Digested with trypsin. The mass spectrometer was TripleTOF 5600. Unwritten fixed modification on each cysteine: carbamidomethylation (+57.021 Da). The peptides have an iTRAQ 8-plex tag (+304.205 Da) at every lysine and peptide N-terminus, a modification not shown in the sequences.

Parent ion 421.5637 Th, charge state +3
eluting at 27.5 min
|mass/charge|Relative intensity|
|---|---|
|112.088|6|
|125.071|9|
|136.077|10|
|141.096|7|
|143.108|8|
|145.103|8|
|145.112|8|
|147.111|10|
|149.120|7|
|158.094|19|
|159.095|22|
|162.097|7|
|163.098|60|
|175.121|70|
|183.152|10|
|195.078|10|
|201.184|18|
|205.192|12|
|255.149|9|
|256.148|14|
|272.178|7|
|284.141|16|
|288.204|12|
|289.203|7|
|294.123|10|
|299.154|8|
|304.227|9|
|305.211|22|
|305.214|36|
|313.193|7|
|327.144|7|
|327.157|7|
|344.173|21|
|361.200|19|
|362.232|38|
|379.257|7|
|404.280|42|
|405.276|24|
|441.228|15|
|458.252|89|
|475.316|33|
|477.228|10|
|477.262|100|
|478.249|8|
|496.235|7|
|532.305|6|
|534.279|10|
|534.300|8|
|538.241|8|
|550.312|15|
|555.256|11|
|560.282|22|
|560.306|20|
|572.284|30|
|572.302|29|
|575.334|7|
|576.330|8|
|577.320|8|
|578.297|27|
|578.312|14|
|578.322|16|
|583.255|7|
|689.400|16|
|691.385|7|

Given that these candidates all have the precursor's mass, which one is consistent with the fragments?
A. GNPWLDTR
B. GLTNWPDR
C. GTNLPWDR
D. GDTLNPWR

Candidate D. Matched b and y ion counts: 2 for A, 3 for B, 3 for C and 8 for D.

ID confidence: 0.99
Matched peaks:
* 112.088 = imm(R-NH3)
* 158.094 = y1-NH3
* 175.121 = y1
* 305.214 = cleaved tag
* 344.173 = y2-NH3
* 361.200 = y2
* 362.232 = b1
* 441.228 = y3-NH3
* 458.252 = y3
* 477.262 = b2
* 550.312 = a3
* 560.306 = b3-H2O
* 572.302 = y4
* 578.312 = b3
* 691.385 = b4